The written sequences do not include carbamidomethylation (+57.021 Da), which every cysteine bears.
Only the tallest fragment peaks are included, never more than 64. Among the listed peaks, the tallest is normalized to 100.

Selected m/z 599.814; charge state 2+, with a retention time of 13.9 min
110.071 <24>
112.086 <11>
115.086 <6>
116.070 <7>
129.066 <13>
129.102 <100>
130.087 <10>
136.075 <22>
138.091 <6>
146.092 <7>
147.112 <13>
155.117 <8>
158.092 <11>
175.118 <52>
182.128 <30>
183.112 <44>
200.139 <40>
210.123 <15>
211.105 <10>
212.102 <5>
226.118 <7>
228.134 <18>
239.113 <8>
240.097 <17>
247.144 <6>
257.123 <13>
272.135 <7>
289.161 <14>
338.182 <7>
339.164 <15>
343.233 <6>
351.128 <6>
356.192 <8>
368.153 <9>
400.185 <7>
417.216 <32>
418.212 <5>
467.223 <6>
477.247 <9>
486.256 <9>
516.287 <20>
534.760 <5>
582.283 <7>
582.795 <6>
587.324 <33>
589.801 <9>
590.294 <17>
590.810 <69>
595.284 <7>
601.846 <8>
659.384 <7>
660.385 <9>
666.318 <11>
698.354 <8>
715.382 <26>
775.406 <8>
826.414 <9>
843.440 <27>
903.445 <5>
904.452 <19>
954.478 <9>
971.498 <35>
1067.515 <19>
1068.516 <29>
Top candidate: QVQQQAVQNR (99%)
Modified residues: none | Formula: C48H83N19O17 | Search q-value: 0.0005 | From protein: SWI/SNF-related matrix-associated actin-dependent regulator of chromatin subfamily D member 1 (SMARCD1, Q96GM5) | Position in protein: 110-119 | Organism: Homo sapiens | Measured neutral mass: 1197.613 Da
Annotation: 112.086: immonium R-NH3, 158.092: y1-NH3, 175.118: y1, 200.139: a2, 210.123: b2-H2O, 211.105: b2-NH3, 228.134: b2, 257.123: int QQ, 272.135: y2-NH3, 289.161: y2, 338.182: b3-H2O, 339.164: b3-NH3, 356.192: b3, 417.216: y3, 467.223: b4-NH3, 486.256: y8++, 516.287: y4, 587.324: y5, 590.810: parent-H2O++, 595.284: b5-NH3, 666.318: b6-NH3, 698.354: y6-NH3, 715.382: y6, 826.414: y7-NH3, 843.440: y7, 954.478: y8-NH3, 971.498: y8

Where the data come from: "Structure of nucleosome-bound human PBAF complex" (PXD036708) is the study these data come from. The sample was prepared from Homo sapiens. Experimental condition: strain: Expi293F; material: purified recombinant PBAF complex bound to acetylated nucleosome; treatment: DSS cross-linking with ADP-BeF3. The digestion used trypsin. These are HCD spectra acquired on Q Exactive.